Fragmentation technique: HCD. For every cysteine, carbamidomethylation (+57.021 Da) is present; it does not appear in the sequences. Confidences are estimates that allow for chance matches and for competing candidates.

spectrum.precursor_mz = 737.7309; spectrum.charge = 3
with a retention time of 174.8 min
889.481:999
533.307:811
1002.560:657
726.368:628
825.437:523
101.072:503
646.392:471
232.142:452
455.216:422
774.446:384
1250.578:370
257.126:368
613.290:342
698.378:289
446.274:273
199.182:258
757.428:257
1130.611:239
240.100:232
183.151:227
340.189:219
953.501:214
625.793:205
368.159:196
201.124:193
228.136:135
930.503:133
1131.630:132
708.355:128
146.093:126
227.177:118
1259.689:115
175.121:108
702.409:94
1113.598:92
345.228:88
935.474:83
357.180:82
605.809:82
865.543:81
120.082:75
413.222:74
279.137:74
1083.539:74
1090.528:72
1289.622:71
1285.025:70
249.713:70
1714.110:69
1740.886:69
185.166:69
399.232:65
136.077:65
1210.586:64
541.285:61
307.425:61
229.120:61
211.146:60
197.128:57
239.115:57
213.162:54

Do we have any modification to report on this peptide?
No reportable modification.

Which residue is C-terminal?
Arginine, symbol R.

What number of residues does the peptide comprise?
20 residues long.

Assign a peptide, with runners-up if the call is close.
PLEDTGLVQQQLDQLSTIGR
Certainty: near certain

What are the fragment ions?
- 101.072: imm Q
- 175.121: y1
- 183.151: a2
- 185.166: int(LV-CO)
- 201.124: int(LS)
- 211.146: b2
- 213.162: int(LV)
- 228.136: int(VQ)
- 229.120: int(LD)
- 232.142: y2
- 257.126: int(QQ)
- 340.189: b3
- 345.228: y3
- 357.180: int(QLD)
- 446.274: y4
- 455.216: b4
- 533.307: y5
- 613.290: b6
- 646.392: y6
- 698.378: a7
- 708.355: b7-H2O
- 726.368: b7
- 757.428: y7-NH3
- 774.446: y7
- 825.437: b8
- 889.481: y8
- 953.501: b9
- 1002.560: y9
- 1113.598: y10-NH3
- 1130.611: y10

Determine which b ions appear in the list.
b2, b3, b4, b6, b7, b8 and b9.

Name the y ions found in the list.
y1, y2, y3, y4, y5, y6, y7, y8, y9 and y10.